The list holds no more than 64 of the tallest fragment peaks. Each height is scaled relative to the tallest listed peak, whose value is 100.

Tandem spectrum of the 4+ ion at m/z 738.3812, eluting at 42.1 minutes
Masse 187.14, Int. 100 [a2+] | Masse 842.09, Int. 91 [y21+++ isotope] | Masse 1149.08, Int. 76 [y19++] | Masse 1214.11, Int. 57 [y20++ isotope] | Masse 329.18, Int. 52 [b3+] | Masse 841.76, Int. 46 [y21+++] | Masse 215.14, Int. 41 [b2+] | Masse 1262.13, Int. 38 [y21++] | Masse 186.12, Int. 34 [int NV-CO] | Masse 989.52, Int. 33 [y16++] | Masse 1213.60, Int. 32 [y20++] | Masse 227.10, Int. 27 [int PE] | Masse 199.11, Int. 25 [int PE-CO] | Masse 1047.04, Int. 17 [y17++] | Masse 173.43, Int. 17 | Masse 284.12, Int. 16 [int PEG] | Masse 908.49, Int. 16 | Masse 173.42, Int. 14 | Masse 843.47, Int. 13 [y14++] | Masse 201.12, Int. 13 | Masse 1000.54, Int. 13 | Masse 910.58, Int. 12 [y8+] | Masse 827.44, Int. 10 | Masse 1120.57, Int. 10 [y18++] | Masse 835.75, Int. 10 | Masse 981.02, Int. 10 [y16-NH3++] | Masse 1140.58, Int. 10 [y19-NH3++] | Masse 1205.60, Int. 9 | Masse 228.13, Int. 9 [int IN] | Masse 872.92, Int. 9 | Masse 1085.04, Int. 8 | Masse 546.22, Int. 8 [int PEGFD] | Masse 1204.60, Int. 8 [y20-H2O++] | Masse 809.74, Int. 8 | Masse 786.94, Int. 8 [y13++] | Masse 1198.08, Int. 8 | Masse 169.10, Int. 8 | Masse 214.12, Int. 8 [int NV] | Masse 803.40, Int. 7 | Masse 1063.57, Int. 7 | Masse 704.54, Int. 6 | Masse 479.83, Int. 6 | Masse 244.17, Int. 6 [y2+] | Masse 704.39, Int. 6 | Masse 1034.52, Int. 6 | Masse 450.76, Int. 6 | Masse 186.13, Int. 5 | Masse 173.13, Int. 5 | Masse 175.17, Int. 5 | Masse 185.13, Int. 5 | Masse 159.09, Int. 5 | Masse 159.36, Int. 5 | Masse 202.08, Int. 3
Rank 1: TINVPEGFDYELYNRNDINRILGPK 99%
Modified residues: none; Calculated monoisotopic mass: 2949.4985 Da; Matched intensity: 78%; Backbone bonds with an ion: 12 of 24; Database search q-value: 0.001; Residues the ladder does not order: T1-I2, Y10-E11, Y13-D17, I18-G23, P24-K25

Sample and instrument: The protease used was trypsin. Setup: Orbitrap Fusion, HCD.